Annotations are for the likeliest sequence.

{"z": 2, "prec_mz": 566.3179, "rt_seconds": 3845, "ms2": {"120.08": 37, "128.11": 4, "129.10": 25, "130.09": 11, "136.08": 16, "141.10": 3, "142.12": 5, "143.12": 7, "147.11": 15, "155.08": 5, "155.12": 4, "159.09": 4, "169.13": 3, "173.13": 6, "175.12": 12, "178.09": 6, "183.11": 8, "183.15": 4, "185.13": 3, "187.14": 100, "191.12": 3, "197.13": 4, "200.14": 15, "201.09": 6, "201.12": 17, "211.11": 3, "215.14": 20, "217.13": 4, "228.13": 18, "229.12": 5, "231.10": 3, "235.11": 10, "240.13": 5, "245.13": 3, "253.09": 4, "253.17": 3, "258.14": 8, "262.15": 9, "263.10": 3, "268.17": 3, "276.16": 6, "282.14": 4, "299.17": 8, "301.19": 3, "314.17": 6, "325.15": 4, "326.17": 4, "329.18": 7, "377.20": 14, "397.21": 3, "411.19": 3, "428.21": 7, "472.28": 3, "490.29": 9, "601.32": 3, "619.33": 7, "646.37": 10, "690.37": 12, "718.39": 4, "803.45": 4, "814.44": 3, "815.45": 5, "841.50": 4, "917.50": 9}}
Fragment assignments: 147.11 y1 +K, 276.16 y2 +E, 377.20 y3 +T, 490.29 y4 +L, 619.33 y5 +E, 690.37 y6 +A, 803.45 y7 +L, 917.50 y8 +N, 215.14 b2 +TL, 329.18 b3 +N, 129.10 y1-H2O, 130.09 y1-NH3, 258.14 y2-H2O, 472.28 y4-H2O, 601.32 y5-H2O, 197.13 b2-H2O, 187.14 a2, 301.19 a3, 185.13 LA internal, 200.14 LN-CO internal, 201.09 AE internal, 228.13 LN internal, 231.10 TE internal, 299.17 NLA internal, 314.17 LAE internal, 428.21 NLAE internal
Best match: TLNLAELTEK
Certainty: 99%
Elemental formula: C49H86N12O18 | Theoretical neutral mass: 1130.6183 Da | Matched intensity: 58% | Bond coverage: 8 of 9 | Taxon: Treponema denticola | Neutral mass: 1130.621 Da | Order taken from the database: T1-L2

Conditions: Material from Treponema denticola ATCC 35405 was analysed. Digestion was done with trypsin. MS2 spectra: HCD, acquired on Q Exactive.